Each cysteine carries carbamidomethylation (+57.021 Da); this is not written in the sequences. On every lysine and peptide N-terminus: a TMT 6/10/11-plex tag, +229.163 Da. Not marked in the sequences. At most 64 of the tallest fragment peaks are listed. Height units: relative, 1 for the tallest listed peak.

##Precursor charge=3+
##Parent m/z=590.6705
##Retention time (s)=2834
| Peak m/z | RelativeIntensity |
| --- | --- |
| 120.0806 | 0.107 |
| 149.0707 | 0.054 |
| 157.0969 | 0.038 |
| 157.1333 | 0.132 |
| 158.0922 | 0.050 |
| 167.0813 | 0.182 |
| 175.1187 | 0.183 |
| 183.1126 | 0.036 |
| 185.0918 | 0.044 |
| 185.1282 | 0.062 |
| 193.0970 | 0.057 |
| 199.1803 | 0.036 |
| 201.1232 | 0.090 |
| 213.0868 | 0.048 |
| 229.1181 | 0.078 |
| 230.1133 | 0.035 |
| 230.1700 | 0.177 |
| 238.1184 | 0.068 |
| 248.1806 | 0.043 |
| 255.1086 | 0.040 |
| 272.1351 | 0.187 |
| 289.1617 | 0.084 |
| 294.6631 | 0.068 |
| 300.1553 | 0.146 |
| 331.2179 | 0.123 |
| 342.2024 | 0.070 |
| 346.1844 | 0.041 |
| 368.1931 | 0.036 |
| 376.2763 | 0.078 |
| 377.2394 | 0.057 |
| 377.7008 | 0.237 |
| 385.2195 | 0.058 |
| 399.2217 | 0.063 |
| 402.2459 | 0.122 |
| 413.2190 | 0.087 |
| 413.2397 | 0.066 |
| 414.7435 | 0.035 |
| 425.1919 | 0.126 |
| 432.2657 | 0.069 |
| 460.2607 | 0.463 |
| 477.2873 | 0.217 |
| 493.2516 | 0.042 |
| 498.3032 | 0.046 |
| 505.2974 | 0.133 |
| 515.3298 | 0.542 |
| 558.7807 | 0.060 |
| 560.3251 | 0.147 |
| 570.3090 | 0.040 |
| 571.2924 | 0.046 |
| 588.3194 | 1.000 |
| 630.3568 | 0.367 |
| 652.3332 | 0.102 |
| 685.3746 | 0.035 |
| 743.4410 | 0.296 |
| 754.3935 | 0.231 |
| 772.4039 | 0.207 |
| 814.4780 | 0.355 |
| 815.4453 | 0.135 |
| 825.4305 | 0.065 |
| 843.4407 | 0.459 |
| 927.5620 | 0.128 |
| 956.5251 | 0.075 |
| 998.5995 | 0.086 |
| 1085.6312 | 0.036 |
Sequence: TEQPSALALDLINR
Confidence: confident, 99%
PTMs: only the fixed ones | Chemical formula: C74[13C]4H133N20[15N]O25 | Bond coverage: 13 of 13 | Precursor neutral mass: 1768.990 Da
Assignments:
m/z 175.12: y1 +R
m/z 289.16: y2 +N
m/z 402.25: y3 +I
m/z 515.33: y4 +L
m/z 630.36: y5 +D
m/z 743.44: y6 +L
m/z 814.48: y7 +A
m/z 927.56: y8 +L
m/z 998.60: y9 +A
m/z 1085.63: y10 +S
m/z 331.22: b1 +T
m/z 460.26: b2 +E
m/z 588.32: b3 +Q
m/z 685.37: b4 +P
m/z 772.40: b5 +S
m/z 843.44: b6 +A
m/z 956.53: b7 +L
m/z 158.09: y1-17
m/z 272.14: y2-17
m/z 385.22: y3-17
m/z 498.30: y4-17
m/z 570.31: b3-18
m/z 571.29: b3-17
m/z 754.39: b5-18
m/z 825.43: b6-18
m/z 432.27: a2
m/z 560.33: a3
m/z 815.45: a6
m/z 157.10: PS-28 internal
m/z 157.13: AL-28 internal
m/z 167.08: PS-18 internal
m/z 185.09: PS internal
m/z 185.13: AL internal
m/z 201.12: LD-28 internal
m/z 229.12: LD internal
m/z 300.16: ALD internal
m/z 342.20: LDL internal
m/z 413.24: LALD internal
m/z 230.17: intact tag

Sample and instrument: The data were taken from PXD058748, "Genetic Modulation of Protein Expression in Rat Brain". Taxonomy: Rattus norvegicus. Whole brain lysed in urea, Lys-C and trypsin digestion, 11-plex or 16-plex TMT labelling, offline basic reversed-phase fractionation, acidic LC-MS/MS on Orbitrap Fusion. Cleaved with trypsin. Instrument: Orbitrap Fusion, HCD.